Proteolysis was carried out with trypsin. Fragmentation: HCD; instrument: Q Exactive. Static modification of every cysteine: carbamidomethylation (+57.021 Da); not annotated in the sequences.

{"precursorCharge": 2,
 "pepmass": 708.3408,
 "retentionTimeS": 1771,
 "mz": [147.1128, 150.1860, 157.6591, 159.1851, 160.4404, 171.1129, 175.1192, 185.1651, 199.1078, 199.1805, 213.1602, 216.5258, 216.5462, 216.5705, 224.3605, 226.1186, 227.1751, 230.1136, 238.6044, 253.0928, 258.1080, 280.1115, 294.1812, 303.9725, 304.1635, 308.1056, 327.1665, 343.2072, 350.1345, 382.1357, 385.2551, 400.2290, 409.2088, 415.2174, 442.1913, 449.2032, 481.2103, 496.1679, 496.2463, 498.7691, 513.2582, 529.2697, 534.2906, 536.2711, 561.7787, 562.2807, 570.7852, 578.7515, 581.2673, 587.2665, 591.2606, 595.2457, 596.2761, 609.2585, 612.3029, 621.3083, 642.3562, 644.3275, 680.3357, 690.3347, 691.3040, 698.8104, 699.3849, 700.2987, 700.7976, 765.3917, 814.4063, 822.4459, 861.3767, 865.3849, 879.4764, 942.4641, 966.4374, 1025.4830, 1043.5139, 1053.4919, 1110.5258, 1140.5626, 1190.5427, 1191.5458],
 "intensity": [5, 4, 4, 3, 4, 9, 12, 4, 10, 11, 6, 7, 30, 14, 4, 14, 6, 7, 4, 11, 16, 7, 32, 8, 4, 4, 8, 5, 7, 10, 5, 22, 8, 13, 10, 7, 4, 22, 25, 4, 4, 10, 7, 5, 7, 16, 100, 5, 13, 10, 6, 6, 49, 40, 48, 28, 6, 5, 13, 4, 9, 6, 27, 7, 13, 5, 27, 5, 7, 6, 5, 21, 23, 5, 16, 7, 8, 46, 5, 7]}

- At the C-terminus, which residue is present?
  Arginine (R).

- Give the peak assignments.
  171.1129,internal-GL
175.1192,y1
199.1078,internal-TP
226.1186,internal-GPA
230.1136,internal-TQ
258.1080,b3-H2O
327.1665,internal-PTQ
343.2072,y3
400.2290,y4
442.1913,internal-PTQD
513.2582,y10-H2O++
529.2697,y5
561.7787,y11-H2O++
562.2807,y11-NH3++
570.7852,y11++
612.3029,y12-H2O++
621.3083,y12++
642.3562,y6
699.3849,y7
814.4063,y8
942.4641,y9
1043.5139,y10
1140.5626,y11

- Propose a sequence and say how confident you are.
  #1 SSTPTQDGLEGPAR: confident, 99%